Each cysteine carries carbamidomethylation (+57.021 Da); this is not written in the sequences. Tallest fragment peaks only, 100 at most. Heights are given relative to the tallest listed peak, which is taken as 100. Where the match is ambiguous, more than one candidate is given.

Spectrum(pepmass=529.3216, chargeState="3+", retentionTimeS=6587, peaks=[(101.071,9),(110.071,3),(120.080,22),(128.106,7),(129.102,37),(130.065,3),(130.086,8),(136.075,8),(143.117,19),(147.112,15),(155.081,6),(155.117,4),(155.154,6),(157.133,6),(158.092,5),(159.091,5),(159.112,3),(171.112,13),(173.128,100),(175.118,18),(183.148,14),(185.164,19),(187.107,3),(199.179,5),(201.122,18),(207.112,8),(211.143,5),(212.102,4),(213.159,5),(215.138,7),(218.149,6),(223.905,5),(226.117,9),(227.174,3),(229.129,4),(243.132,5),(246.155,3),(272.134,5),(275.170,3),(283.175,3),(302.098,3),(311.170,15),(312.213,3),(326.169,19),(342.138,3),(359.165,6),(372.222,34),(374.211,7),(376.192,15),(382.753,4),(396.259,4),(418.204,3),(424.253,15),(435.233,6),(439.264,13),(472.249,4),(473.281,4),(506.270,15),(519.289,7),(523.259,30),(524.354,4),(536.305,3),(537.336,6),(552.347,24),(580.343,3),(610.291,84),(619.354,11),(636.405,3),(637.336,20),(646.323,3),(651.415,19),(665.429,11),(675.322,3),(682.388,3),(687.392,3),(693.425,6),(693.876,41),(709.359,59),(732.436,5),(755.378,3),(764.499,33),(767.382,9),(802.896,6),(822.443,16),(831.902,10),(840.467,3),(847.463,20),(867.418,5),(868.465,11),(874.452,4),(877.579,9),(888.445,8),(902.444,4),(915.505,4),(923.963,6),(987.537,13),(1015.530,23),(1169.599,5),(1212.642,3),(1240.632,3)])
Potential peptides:
#1 VLKPGGVLIVSFSNR	confident, 99%
Calculated mass: 1584.9352 Da | Precursor error: +4.9 ppm | Neutral mass: 1584.943 Da | Order not fixed by the main ion series: V1-L2, K3-G6, S13-N14
Peak annotations: F immonium at 120.080; y1-NH3 at 158.092; y1 at 175.118; a2 at 185.164; b4-NH3^2+ at 211.143; int(PGG) at 212.102; b2 at 213.159; y2-NH3 at 272.134; int(KPG) at 283.175; int(PGGV) at 311.170; y3-NH3 at 359.165; y3 at 376.192; b8^2+ at 382.753; int(LKPG) at 396.259; int(PGGVL) at 424.253; y4 at 523.259; a6 at 524.354; int(PGGVLI) at 537.336; b6 at 552.347; y5 at 610.291; b7 at 651.415; y13^2+ at 687.392; y6 at 709.359; b8 at 764.499; y7 at 822.443; b9 at 877.579
Probable second peptide in the scan: TVISDRPLWFPGAK/3 at m/z 529.63, with y1 at 147.112; b2 at 201.122; y2 at 218.149; y3 at 275.170; y4 at 372.222; y5 at 519.289; y8 at 915.505

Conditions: The study asks how loss of mitochondrial tRNA and ribosomal protein genes has reshaped the mitochondrial translation machinery, by comparing proteomes of purified mitochondria, purified chloroplasts and total leaf tissue across flowering plants with different mitochondrial gene content. Two biological replicates were taken per species and sample type. This subset holds the Arabidopsis thaliana purified chloroplast replicates. Sample details: organism: Arabidopsis thaliana; strain: Col-0; material: purified chloroplasts from rosette leaves; time: about 9 weeks after sowing; medium: potting mix, short day (10 h light); extract: PreOmics iST lysis, S-trap tryptic digest. Digestion protease: trypsin. MS instrument: Q Exactive HF | fragmentation: HCD.